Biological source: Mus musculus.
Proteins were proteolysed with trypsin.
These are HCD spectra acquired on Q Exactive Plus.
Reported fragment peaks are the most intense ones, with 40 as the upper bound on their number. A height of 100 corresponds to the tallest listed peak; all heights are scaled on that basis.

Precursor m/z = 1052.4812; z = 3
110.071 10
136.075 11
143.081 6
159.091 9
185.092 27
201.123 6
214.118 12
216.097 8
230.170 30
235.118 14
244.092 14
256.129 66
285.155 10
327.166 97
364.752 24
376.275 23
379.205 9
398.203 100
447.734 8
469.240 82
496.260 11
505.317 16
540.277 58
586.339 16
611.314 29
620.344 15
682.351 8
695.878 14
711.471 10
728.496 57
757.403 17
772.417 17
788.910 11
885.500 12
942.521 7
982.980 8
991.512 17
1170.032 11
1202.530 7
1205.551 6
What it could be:
* (ac)-AAAAAAAAAAGDSDSWDADTFSM(ox)EDPVRK(tmt): 90%
Modified residues: acetylation on the N-terminus, oxidation on M23 and a TMT 6/10/11-plex tag on K29 | Theoretical neutral mass: 3154.4352 Da | Mass error: -4.3 ppm | Intensity explained: 73% | Bonds covered: 10 of 28 | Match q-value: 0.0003 | Neutral mass: 3154.422 Da | Order taken from the database: A1-A2, A10-D25, P26-R28
Peak identities: 376.275: y1+; 728.496: y4+; 364.752: y4++; 185.092: b2+; 256.129: b3+; 327.166: b4+; 398.203: b5+; 469.240: b6+; 540.277: b7+; 611.314: b8+; 682.351: b9+; 711.471: y4-NH3+; 143.081: int(AA); 214.118: int(AAA); 244.092: int(AGD); 285.155: int(AAAA); 159.091: W immonium; 230.170: intact tag